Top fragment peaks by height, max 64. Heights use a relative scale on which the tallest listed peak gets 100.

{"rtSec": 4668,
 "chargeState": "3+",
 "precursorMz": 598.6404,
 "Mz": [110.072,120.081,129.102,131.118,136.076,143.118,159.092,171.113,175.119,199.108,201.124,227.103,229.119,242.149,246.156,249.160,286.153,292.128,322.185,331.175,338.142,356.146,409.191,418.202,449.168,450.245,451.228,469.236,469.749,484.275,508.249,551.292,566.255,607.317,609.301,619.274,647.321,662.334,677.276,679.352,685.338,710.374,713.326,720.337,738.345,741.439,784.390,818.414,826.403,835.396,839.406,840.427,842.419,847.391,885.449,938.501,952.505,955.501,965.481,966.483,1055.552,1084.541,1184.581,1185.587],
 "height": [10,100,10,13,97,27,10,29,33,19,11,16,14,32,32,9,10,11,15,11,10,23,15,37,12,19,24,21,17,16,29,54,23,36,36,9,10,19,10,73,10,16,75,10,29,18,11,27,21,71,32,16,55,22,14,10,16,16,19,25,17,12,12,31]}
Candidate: LQLEPEELYQTFQR
Probability correct: 0.50
Also possible: LQLEPEEIYQTFQR 0.50
Neutral mass: 1792.899 Da
Marked peaks (top candidate):
y1 175.119
y3 450.245
y4 551.292
y5 679.352
y6 842.419
y7 955.501
y8 1084.541
y11(2+) 720.337
b2 242.149
b4 484.275
b6 710.374
b7 839.406
b8 952.505
y2-NH3 286.153
y5-NH3 662.334
y5-H2O(2+) 331.175
internal EP-CO 199.108
internal EP 227.103
internal YQ 292.128
internal EPE 356.146
Imm-F 120.081
Imm-Y 136.076

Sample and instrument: The sample is from Mus musculus. Sample conditions: material: primary myoblasts; genotype: floxed control (Tnf flox); time: 2 days differentiation; extract: cytoplasmic protein fraction. Proteins were subjected to digestion with trypsin. The instrument in this experiment was Orbitrap Exploris 480; ions were fragmented by HCD.